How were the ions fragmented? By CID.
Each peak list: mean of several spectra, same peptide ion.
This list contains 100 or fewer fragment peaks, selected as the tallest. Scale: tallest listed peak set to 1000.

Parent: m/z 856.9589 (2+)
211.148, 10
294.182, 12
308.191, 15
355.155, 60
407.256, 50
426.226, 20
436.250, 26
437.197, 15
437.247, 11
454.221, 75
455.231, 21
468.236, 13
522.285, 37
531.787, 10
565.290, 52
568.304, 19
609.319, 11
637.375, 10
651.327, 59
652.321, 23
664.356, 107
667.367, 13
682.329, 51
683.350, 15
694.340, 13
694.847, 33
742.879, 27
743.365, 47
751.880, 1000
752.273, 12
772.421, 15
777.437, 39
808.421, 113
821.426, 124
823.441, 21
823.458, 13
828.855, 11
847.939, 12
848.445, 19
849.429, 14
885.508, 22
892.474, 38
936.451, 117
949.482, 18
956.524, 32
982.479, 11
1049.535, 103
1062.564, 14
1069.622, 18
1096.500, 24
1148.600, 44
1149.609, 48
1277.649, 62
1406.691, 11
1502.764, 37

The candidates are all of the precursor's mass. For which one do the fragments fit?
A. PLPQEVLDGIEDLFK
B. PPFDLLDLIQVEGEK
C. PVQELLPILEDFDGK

The answer is PLPQEVLDGIEDLFK, option A. Match counts for b and y ions: 20 for A, 2 for B and 5 for C.

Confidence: 0.99
Labelled peaks: 294.182 = y2 | 308.191 = b3 | 355.155 = int PQE | 407.256 = y3 | 436.250 = b4 | 437.247 = b4 13C | 454.221 = int PQEV | 455.231 = int PQEV 13C | 468.236 = int LPQE | 522.285 = y4 | 565.290 = b5 | 651.327 = y5 | 652.321 = y5 13C | 664.356 = b6 | 682.329 = int PQEVLD | 694.340 = y12-H2O²⁺ | 694.847 = y12-NH3²⁺ | 742.879 = y13-H2O²⁺ | 743.365 = y13-NH3²⁺ | 751.880 = y13²⁺ | 777.437 = b7 | 808.421 = y14²⁺ | 821.426 = y7 | 847.939 = p-H2O²⁺ | 848.445 = p-NH3²⁺ | 892.474 = b8 | 936.451 = y8 | 949.482 = b9 | 1049.535 = y9 | 1062.564 = b10 | 1148.600 = y10 | 1149.609 = y10 13C | 1277.649 = y11 | 1502.764 = y13